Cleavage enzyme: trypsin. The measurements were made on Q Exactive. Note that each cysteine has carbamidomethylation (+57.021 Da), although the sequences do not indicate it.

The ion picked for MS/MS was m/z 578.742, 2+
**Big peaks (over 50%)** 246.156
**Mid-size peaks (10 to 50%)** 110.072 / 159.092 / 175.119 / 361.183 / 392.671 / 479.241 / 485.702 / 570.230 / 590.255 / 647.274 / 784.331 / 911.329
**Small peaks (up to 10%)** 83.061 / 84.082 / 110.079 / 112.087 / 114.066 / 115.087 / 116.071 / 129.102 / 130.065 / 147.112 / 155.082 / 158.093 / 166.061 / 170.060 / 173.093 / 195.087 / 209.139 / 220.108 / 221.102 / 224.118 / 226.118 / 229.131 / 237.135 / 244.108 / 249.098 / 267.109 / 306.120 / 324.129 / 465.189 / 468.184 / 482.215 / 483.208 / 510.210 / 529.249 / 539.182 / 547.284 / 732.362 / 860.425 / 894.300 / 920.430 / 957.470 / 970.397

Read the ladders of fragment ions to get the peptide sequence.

Precursor neutral mass is 1155.469 Da (m/z 578.742, charge state 2+).

Reading the y ions from the C-terminus, with water plus a proton (19.018) as the start:
y1 175.119: +156.101 = R
y2 246.156: +71.037 = A
y3 361.183: +115.027 = D
y(n) 590.255: +229.072 = possibly D + N (order not shown)
y(n) 647.274: +57.019 = G
y(n) 784.331: +137.057 = H
y(n) 970.397: +186.066 = possibly W, or A + D, or E + G (order not shown)
From the final y ion to the full peptide (MH+): 186.08 = W

b-ion series, N-terminus onward, starting at 1.007 (a proton):
b2 244.108: +243.101 = possibly D + Q, or E + N, or G + W (order not shown)
b4 510.210: +266.102 = possibly E + H (order not shown)
b(n) 911.329: +401.119 = a gap that this step does not resolve
From: last b ion; to: whole peptide (MH+ - H2O); difference: 227.14 = possibly A + R, or L/I + N, or Q + V (order not shown)

The complement of y 970.397 lies 57.02 from b 244.108: G
The complement of y 784.331 lies 129.04 from b 244.108: E

Sequence with mass gaps: WGEHG(229.072 Da)DAR.

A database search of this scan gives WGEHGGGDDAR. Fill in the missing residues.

The gap of 229.072 is GGD, calculated 229.070.
Calculated mass 1155.469 Da; observed 1155.469 Da.

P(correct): 99%
What each peak is:
y2+ 246.156
y7+ 647.274
imm H 110.072
y8++ 392.671
imm W 159.092
y1+ 175.119
y10++ 485.702
y3+ 361.183
b9+ 911.329
y8+ 784.331
precursor-NH3++ 570.230
y6+ 590.255
b2+ 244.108
y1-NH3+ 158.093
y10+ 970.397
b4+ 510.210
a4+ 482.215
int EH 267.109
imm R-NH3 112.087
int GEH 324.129
int HG 195.087
int EH-H2O 249.098
y2-NH3+ 229.131
int GEH-H2O 306.120